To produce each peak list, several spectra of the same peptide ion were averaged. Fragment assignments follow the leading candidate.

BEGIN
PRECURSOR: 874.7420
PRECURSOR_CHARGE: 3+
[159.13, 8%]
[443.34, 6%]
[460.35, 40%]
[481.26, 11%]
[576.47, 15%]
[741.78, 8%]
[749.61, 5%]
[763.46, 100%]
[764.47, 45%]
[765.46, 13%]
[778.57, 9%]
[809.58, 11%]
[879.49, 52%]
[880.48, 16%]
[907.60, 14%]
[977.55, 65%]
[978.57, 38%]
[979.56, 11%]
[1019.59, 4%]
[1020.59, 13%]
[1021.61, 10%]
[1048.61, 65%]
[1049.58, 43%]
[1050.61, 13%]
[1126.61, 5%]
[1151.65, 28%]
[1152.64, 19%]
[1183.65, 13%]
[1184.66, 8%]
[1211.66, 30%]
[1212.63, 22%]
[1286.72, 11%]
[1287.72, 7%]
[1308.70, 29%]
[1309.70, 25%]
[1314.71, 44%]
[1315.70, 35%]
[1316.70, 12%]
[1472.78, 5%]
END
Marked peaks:
m/z 159.13: immonium W
m/z 443.34: y3-NH3
m/z 460.35: y3
m/z 576.47: b12++
m/z 763.46: y6
m/z 764.47: y6 13C
m/z 907.60: b10
m/z 977.55: y8
m/z 978.57: y8 13C
m/z 1019.59: b11-NH3
m/z 1048.61: y9
m/z 1049.58: y9 13C
m/z 1151.65: b12
m/z 1152.64: b12 13C
m/z 1211.66: y10
m/z 1212.63: y10 13C
m/z 1286.72: a13
m/z 1308.70: y11
m/z 1309.70: y11 13C
m/z 1314.71: b13
m/z 1315.70: b13 13C
Top hit: MGGGAIALHVEDYPYAVDGMDVWR (strong)
Chemical formula: C117H172N30O35S2; Monoisotopic mass: 2621.2043 Da; Intensity explained: 75%; Bond coverage: 8 of 23; Residues whose order the peaks leave open: M1-V10, E11-D12, V17-D18, G19-D21, V22-R24

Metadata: organism=Zea mays. Precursors were fragmented using HCD. Fragment m/z values are accurate only to about 0.5.